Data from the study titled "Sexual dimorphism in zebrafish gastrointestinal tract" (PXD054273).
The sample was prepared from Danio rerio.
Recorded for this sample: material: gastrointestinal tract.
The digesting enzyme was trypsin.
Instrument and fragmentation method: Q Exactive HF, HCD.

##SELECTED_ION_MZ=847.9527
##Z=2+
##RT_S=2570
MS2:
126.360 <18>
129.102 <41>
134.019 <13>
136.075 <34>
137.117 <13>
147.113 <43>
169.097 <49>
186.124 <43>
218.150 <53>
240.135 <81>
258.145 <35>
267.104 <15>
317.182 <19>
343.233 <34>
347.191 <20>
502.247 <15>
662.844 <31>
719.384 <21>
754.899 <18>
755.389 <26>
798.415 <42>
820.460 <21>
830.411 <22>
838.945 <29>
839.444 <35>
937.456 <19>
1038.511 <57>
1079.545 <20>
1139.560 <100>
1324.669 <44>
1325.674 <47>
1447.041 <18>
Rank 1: VSAIK(cam)TTIENAYEAK
Certainty: 90%
Elemental formula: C74H123N19O26; Precursor mass error: +1.3 ppm; Share of listed intensity explained: 74%; Backbone bonds with an ion: 10 of 14; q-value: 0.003; Taxon: Danio rerio; Precursor neutral mass: 1693.891 Da
Ions assigned: 129.102: y1-H2O | 136.075: Y immonium | 147.113: y1 | 169.097: b2-H2O | 218.150: y2 | 240.135: b3-H2O | 258.145: b3 | 347.191: y3 | 662.844: y11++ | 719.384: y12++ | 754.899: y13++ | 798.415: y14++ | 838.945: prec-H2O++ | 839.444: prec-NH3++ | 937.456: y8 | 1038.511: y9 | 1139.560: y10 | 1324.669: y11 | 1325.674: y11 M+1